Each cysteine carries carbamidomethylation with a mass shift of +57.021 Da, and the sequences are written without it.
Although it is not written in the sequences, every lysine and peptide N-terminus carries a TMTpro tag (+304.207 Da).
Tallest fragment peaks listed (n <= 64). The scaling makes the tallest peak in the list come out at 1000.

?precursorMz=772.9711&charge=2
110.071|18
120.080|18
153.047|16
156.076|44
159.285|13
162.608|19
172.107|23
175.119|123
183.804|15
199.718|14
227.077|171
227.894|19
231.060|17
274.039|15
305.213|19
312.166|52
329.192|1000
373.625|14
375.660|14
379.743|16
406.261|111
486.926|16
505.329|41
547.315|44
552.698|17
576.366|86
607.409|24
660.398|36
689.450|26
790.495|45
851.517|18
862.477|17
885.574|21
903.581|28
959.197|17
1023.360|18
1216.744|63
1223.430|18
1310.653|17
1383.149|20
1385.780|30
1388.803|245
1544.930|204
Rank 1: TVALTLVVDPGR, 99%
PTMs: only the fixed ones | Elemental formula: C63[13C]7H122N16[15N]2O20 | Precursor mass error: +1.2 ppm | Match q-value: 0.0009
Peaks accounted for: {"175.119": "y_1", "305.213": "intact tag", "312.166": "y_3-NH3", "329.192": "y_3", "406.261": "b_1", "505.329": "b_2", "576.366": "b_3", "689.450": "b_4", "790.495": "b_5", "885.574": "b_6-H2O", "903.581": "b_6", "1216.744": "b_9", "1544.930": "parent"}

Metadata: Digestion was done with trypsin. Data acquired on Orbitrap Exploris 480. Fragments with a clear isotope pattern were recalculated as singly charged ions.